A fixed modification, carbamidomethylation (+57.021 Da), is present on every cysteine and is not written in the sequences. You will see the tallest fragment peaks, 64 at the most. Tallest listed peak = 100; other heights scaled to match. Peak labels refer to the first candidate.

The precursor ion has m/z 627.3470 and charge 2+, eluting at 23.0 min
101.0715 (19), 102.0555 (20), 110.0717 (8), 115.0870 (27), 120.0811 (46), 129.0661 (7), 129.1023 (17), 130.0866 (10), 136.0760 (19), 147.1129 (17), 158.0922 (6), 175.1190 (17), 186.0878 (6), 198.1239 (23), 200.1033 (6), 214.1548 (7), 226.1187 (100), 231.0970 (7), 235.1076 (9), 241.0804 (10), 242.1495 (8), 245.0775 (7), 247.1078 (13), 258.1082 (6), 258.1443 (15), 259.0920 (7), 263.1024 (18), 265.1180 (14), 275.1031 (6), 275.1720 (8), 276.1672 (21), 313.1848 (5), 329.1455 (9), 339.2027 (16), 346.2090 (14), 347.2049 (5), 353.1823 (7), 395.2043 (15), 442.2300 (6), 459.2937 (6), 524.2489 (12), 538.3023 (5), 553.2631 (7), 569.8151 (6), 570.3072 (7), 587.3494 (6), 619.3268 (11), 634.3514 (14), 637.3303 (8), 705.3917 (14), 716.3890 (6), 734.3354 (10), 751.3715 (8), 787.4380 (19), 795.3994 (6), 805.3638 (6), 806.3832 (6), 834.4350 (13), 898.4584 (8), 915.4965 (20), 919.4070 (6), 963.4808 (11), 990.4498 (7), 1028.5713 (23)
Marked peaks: [(226.1187, "b(2)"), (198.1239, "a(2)"), (1028.5713, "y(9)"), (915.4965, "y(8)"), (102.0555, "immonium E"), (787.4380, "y(7)"), (101.0715, "immonium Q"), (129.1023, "y(1)-H2O"), (147.1129, "y(1)"), (339.2027, "b(3)"), (258.1443, "y(2)-NH3"), (346.2090, "y(3)"), (130.0866, "y(1)-NH3"), (329.1455, "int. QAE"), (898.4584, "y(8)-NH3"), (275.1720, "y(2)"), (570.3072, "y(10)-NH3^2"), (459.2937, "y(4)"), (569.8151, "y(10)-H2O^2"), (795.3994, "b(7)"), (587.3494, "y(5)"), (716.3890, "y(6)"), (442.2300, "int. IQAE"), (313.1848, "int. IQA"), (538.3023, "b(5)")]
Proposed peptides:
  PQIQAEQLAQK (99%)
PTMs: none | Elemental formula: C54H92N16O18 | Theoretical neutral mass: 1252.6776 Da | Bonds covered: 9 of 10 | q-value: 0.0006 | Observed mass: 1252.679 Da

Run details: The digestion used trypsin. For these spectra the fragmentation method was HCD.